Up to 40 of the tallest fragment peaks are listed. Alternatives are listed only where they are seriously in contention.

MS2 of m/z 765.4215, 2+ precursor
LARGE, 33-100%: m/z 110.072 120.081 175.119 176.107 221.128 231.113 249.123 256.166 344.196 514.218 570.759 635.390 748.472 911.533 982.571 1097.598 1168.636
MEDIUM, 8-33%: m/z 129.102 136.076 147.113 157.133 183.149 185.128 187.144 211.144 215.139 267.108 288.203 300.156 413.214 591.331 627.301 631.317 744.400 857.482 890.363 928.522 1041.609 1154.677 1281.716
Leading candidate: FTIADAYLFTVLR
Probability: 50%
Close rivals: FTLADAYLFTVLR (prob. 50%)
Leucine and isoleucine cannot be told apart here.
Explained peaks (top candidate): 175.119 -> y1, 288.203 -> y2, 635.390 -> y5, 748.472 -> y6, 911.533 -> y7, 982.571 -> y8, 1097.598 -> y9, 1168.636 -> y10, 1281.716 -> y11, 249.123 -> b2, 231.113 -> b2-H2O, 344.196 -> b3-H2O, 221.128 -> a2, 157.133 -> int(IA-CO), 185.128 -> int(IA), 187.144 -> int(TI-CO), 215.139 -> int(TI), 300.156 -> int(IAD), 120.081 -> immonium F, 136.076 -> immonium Y
Probable co-eluting peptide: HEFM[Oxidation]TVEHLLLALLSNPSAR [z=3] - 267.108 -> b2, 631.317 -> y6, 744.400 -> y7, 857.482 -> y8, 928.522 -> y9, 1041.609 -> y10

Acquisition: The origin of the sample is Salmonella enterica subsp. enterica serovar Cerro. Streptavidin bead pull-down with biotinylated DNA probes, SDS-PAGE, in-gel trypsin digestion, Strata X desalting, nano-LC C18 (44 min gradient), Q Exactive HCD MS/MS, Mascot search. Recorded for this sample: strain: Cerro 87; material: cell lysate pull-down; medium: LB; treatment: PT-modified DNA probe B12 pull-down. Peptides were generated by digestion with trypsin. Tandem mass spectra were obtained on Q Exactive.